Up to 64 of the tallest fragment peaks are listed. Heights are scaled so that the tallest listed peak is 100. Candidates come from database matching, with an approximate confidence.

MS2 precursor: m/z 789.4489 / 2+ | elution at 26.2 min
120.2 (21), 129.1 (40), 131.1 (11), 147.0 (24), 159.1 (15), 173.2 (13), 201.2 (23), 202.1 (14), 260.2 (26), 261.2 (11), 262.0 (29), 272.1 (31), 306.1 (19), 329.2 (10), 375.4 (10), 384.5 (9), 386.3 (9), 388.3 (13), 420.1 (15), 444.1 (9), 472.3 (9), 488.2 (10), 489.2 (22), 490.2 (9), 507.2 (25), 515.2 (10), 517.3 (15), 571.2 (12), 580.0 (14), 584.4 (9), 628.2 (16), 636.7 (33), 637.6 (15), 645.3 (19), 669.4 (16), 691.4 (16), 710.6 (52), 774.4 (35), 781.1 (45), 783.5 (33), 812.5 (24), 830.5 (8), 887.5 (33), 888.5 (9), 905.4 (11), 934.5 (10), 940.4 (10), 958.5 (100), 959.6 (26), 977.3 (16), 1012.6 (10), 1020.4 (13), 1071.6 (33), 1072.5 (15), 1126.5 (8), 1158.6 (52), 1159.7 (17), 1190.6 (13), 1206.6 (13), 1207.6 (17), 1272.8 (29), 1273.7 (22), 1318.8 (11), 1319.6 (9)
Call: SAFNSIAIEKEKLK (99%)
Modified residues: none
Elemental formula: C71H120N18O22
Monoisotopic mass: 1576.8825 Da
Error: +0.5 ppm
Bonds covered: 12 of 13
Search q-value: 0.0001
Protein: Oxysterol-binding protein-related protein 6 (Osbpl6, Q8BXR9)
Labelled peaks:
129.1 → y1-H2O
131.1 → a2
147.0 → y1
159.1 → b2
260.2 → y2
306.1 → b3
388.3 → y3
420.1 → b4
444.1 → y7++
489.2 → b5-H2O
507.2 → b5
517.3 → y4
580.0 → y10++
636.7 → y11++
645.3 → y5
691.4 → b7
710.6 → y12++
774.4 → y6
887.5 → y7
888.5 → y7 iso1
905.4 → a9
958.5 → y8
959.6 → y8 iso1
1071.6 → y9
1072.5 → y9 iso1
1158.6 → y10
1159.7 → y10 iso1
1190.6 → b11
1272.8 → y11
1273.7 → y11 iso1

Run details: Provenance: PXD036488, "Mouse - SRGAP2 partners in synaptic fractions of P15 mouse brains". The biological material was derived from Mus musculus. Sample conditions: strain: Swiss; material: brain synaptic membrane fraction; time: postnatal day 15; extract: co-immunoprecipitation, on-bead tryptic digest. The digesting enzyme was trypsin. The instrument in this experiment was Orbitrap Fusion; ions were fragmented by HCD. Fragments were measured at unit resolution, so match them within 0.5 m/z.